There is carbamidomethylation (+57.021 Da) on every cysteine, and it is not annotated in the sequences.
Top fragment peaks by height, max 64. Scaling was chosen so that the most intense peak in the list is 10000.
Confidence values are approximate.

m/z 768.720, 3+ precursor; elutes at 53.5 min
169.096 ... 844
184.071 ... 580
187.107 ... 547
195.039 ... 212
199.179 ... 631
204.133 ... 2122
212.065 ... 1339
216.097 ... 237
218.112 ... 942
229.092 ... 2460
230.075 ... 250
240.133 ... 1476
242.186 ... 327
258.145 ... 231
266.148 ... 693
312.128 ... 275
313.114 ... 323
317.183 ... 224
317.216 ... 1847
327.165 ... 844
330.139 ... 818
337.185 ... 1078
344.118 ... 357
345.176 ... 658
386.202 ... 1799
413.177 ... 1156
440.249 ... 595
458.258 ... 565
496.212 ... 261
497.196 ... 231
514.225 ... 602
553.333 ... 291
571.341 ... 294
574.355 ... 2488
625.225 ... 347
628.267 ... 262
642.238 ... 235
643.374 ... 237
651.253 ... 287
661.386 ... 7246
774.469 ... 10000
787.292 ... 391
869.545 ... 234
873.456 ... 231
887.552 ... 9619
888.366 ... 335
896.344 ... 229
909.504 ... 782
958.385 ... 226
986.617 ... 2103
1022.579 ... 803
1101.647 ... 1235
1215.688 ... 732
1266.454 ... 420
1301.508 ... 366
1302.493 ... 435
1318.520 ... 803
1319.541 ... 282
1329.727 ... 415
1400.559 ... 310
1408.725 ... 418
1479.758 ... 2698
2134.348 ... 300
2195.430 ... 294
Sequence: unassigned
Measured neutral mass: 2303.138 Da

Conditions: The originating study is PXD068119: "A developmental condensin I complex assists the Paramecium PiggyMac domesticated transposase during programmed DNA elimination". Sample origin: Paramecium tetraurelia. Proteolytic enzyme: trypsin. The experiment used timsTOF Pro 2 as its mass spectrometer.